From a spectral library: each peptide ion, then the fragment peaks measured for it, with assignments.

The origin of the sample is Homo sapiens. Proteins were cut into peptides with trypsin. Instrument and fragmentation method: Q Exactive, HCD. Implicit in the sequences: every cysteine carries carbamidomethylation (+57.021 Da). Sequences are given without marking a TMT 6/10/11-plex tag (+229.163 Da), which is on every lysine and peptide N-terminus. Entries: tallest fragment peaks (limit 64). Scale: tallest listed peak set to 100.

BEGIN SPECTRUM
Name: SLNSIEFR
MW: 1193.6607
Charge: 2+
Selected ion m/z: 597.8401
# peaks
120.081 ... 28% imm. F, 158.093 ... 22% y1-NH3+, 173.129 ... 4% int. SI-CO, 175.119 ... 52% y1+, 176.160 ... 3%, 186.153 ... 3%, 188.160 ... 4%, 190.098 ... 12%, 201.124 ... 2% int. SI, 230.170 ... 56% whole tag,
231.113 ... 2%, 248.181 ... 22%, 249.124 ... 3%, 262.155 ... 2%, 270.145 ... 2%, 289.208 ... 12% a1+, 297.156 ... 4% int. LNS-H2O, 305.161 ... 24% y2-NH3+, 307.178 ... 2%, 315.167 ... 8% int. LNS,
317.202 ... 25% b1+, 322.168 ... 2%, 322.188 ... 100% y2+, 329.239 ... 3%, 344.213 ... 3%, 358.729 ... 2%, 365.238 ... 4%, 372.245 ... 3%, 376.276 ... 2%, 402.292 ... 9% a2+,
416.193 ... 5%, 426.198 ... 2%, 430.287 ... 12% b2+, 444.207 ... 3% int. NSIE, 451.230 ... 3% y3+, 457.296 ... 3%, 510.309 ... 2%, 516.334 ... 4% a3+, 540.285 ... 2%, 544.330 ... 31% b3+,
589.331 ... 4% prec-NH3++, 603.368 ... 19% a4+, 613.351 ... 14% b4-H2O+, 631.362 ... 65% b4+, 651.349 ... 8% y5+, 716.450 ... 13% a5+, 744.445 ... 28% b5+, 749.367 ... 3%, 765.391 ... 8% y6+, 772.418 ... 34%,
845.494 ... 11% a6+, 865.420 ... 2%, 873.489 ... 37% b6+, 878.478 ... 5% y7+, 930.465 ... 2%, 965.504 ... 4%, 991.365 ... 3%, 1019.526 ... 3%, 1020.523 ... 8%, 1023.525 ... 3%,
1033.939 ... 2%, 1036.545 ... 25%, 1037.544 ... 55%, 1040.549 ... 28%
END SPECTRUM
Posterior probability: 0.99

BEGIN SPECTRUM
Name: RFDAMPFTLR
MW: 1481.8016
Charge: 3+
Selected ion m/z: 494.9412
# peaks
120.081 ... 7% imm. F, 156.113 ... 3%, 158.093 ... 9% y1-NH3+, 175.119 ... 36% y1+, 187.144 ... 7% int. TL-CO, 193.640 ... 9% b1++, 215.139 ... 4% int. TL, 217.134 ... 10% int. PF-CO, 221.104 ... 10%, 223.652 ... 3%,
230.170 ... 12% whole tag, 245.128 ... 10% int. PF, 248.181 ... 33%, 253.176 ... 6%, 271.177 ... 5% y2-NH3+, 275.687 ... 4%, 276.179 ... 5%, 288.204 ... 6% y2+, 288.695 ... 27%, 317.190 ... 5% y5++,
324.186 ... 4%, 324.687 ... 100% b3++, 328.166 ... 6% int. PFT-H2O, 335.229 ... 55%, 343.254 ... 3%, 344.250 ... 4%, 346.177 ... 7% int. PFT, 349.729 ... 2%, 360.205 ... 13% b4++, 369.244 ... 5%,
372.225 ... 3% y3-NH3+, 375.235 ... 2%, 376.276 ... 4%, 386.271 ... 3% b1+, 389.250 ... 8% y3+, 391.770 ... 27%, 405.767 ... 5%, 411.729 ... 11%, 425.726 ... 22% b5++, 470.292 ... 3%,
474.253 ... 12% b6++, 480.266 ... 2%, 501.324 ... 4%, 516.314 ... 4% b2-NH3+, 533.789 ... 6%, 536.320 ... 16% y4+, 547.787 ... 6% b7++, 585.323 ... 4%, 589.306 ... 5% b8-H2O++, 613.335 ... 2%,
616.346 ... 5% y5-NH3+, 631.340 ... 29% b3-NH3+, 633.372 ... 41% y5+, 648.367 ... 13% b3+, 674.381 ... 2%, 675.315 ... 3%, 702.378 ... 18% b4-NH3+, 719.404 ... 10% b4+, 764.412 ... 4% y6+, 822.449 ... 5% a5+,
833.419 ... 4% b5-NH3+, 835.451 ... 11% y7+, 850.448 ... 8% b5+, 1097.545 ... 4% y9+
END SPECTRUM
Posterior probability: 0.99